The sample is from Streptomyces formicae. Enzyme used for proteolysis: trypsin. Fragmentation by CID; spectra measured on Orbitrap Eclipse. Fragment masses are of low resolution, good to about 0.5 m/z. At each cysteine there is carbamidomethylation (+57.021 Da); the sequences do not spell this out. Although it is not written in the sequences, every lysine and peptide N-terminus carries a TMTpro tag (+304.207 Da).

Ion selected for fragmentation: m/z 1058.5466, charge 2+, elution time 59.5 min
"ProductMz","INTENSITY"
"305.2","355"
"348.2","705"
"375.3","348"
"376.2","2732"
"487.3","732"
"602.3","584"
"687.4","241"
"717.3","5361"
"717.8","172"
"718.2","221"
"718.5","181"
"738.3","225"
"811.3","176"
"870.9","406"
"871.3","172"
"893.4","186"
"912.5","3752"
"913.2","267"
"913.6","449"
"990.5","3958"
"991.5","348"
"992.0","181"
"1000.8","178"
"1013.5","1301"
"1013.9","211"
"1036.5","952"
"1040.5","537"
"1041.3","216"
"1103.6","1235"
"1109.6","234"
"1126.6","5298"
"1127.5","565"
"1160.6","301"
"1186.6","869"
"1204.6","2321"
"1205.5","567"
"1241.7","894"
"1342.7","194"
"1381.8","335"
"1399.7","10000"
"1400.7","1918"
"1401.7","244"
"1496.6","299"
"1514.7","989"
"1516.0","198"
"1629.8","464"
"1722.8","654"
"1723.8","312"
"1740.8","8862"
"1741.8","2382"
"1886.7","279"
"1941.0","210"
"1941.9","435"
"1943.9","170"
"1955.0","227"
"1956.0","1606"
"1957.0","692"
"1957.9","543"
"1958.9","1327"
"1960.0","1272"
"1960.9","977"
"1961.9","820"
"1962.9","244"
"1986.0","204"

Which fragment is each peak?
487.3 (y4) | 687.4 (y6 +AE) | 912.5 (y8 +PQ) | 1013.5 (y9 +T) | 1126.6 (y10 +L) | 1241.7 (y11 +D) | 1342.7 (y12 +T) | 1399.7 (y13 +G) | 1514.7 (y14 +D) | 1740.8 (y16 +PE) | 870.9 (y16++) | 376.2 (b1 +A) | 602.3 (b3 +PE) | 717.3 (b4 +D) | 990.5 (b7 +GTD) | 1103.6 (b8 +L) | 1204.6 (b9 +T) | 1629.8 (b13) | 1941.9 (b16 +QAL) | 1109.6 (y10-NH3) | 1381.8 (y13-H2O) | 1496.6 (y14-H2O) | 1722.8 (y16-H2O) | 1186.6 (b9-H2O) | 348.2 (a1) | 991.5 (b7 iso1) | 1127.5 (y10 iso1) | 1205.5 (b9 iso1) | 1400.7 (y13 iso1) | 1741.8 (y16 iso1)

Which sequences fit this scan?
APEDGTDLTPQAEQALR - firm, 99%